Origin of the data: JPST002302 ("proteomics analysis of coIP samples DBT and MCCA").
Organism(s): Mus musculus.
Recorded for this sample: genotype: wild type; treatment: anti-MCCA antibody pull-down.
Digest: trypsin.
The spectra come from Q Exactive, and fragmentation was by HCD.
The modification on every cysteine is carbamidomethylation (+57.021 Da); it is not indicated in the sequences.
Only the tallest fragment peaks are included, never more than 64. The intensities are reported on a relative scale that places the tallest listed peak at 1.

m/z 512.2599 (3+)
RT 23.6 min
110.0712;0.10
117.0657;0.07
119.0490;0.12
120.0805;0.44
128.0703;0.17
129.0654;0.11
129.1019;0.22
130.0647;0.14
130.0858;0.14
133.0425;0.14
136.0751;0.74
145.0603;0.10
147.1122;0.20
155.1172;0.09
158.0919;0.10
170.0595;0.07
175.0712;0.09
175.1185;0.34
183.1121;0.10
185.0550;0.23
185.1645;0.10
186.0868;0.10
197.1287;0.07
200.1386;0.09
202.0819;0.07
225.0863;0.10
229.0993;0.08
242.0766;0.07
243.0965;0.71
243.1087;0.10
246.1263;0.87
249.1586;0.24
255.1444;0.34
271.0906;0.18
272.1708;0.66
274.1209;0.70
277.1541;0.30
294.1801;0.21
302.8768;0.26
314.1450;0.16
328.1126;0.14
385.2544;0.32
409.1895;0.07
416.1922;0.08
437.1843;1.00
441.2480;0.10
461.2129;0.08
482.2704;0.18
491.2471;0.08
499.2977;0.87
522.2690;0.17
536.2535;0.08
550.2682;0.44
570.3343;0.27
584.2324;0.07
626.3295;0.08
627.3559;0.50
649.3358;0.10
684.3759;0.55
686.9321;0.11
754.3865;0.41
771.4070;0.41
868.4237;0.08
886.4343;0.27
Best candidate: CIYLVDSGGANLPR (0.99)
Chemical formula: C66H107N19O21S
Error: -2.0 ppm
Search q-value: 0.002
Species: Mus musculus
Specificity: one end was not made by the enzyme
Order not shown by the fragments: C1-I2
Peak assignments: 437.1843 -> b3+; 246.1263 -> a2+; 499.2977 -> y4+; 136.0751 -> Imm-Y; 274.1209 -> b2+; 272.1708 -> y2+; 684.3759 -> y7+; 627.3559 -> y6+; 550.2682 -> b4+; 754.3865 -> y8-NH3+; 771.4070 -> y8+; 255.1444 -> y2-NH3+; 175.1185 -> y1+; 385.2544 -> y3+; 277.1541 -> y5-NH3++; 570.3343 -> y5+; 886.4343 -> y9+; 482.2704 -> y4-NH3+; 522.2690 -> a4+; 133.0425 -> a1+; 129.0654 -> int(GA); 243.1087 -> int(GAN); 186.0868 -> int(AN); 145.0603 -> int(SG); 649.3358 -> b5+; 158.0919 -> y1-NH3+; 491.2471 -> int(YLVD); 868.4237 -> y9-H2O+; 202.0819 -> int(SGG); 117.0657 -> int(SG-CO); 409.1895 -> a3+